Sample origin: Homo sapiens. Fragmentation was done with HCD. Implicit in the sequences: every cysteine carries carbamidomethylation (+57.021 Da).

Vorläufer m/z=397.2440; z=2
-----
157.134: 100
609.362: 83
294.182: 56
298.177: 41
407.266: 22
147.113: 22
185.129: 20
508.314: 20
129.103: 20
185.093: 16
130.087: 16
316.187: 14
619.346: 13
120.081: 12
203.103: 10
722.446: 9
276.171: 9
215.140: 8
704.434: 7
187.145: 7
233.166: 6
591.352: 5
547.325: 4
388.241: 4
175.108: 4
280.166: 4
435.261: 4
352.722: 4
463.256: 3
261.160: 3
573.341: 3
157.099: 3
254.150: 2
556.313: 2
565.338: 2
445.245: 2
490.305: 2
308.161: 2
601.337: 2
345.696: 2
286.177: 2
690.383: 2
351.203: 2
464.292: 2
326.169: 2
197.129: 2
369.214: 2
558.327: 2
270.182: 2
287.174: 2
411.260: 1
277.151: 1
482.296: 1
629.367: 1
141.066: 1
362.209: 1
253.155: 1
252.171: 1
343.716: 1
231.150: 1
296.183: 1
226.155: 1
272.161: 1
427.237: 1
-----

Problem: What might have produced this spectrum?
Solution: ALTTLFK
Est. probability: 0.99

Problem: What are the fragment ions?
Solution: 120.081 imm F, 129.103 y(1)-H2O, 130.087 y(1)-NH3, 147.113 y(1), 157.134 a(2), 175.108 internal TT-CO, 185.093 internal TT-H2O, 185.129 b(2), 187.145 internal LT-CO, 197.129 internal LT-H2O, 203.103 internal TT, 215.140 internal LT, 233.166 internal LF-CO, 261.160 internal LF, 276.171 y(2)-H2O, 286.177 b(3), 294.182 y(2), 298.177 internal LTT-H2O, 316.187 internal LTT, 352.722 y(6)-H2O++, 362.209 internal TLF, 369.214 b(4)-H2O, 388.241 parent-H2O++, 407.266 y(3), 463.256 internal TTLF, 482.296 b(5)-H2O, 490.305 y(4)-H2O, 508.314 y(4), 591.352 y(5)-H2O, 609.362 y(5), 629.367 b(6)-H2O, 704.434 y(6)-H2O, 722.446 y(6)

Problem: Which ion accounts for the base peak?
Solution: The identity of the m/z 157.134 peak is a(2): the first 2 residues (AL), charge 1+, minus CO.

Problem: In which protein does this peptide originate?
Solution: Cytosolic non-specific dipeptidase (CNDP2, Q96KP4), residues 3 to 9.

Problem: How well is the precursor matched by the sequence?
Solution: Using the theoretical m/z of 397.2445, one obtains an error of -1.4 ppm.

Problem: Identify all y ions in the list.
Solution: y1, y2, y3, y4, y5 and y6.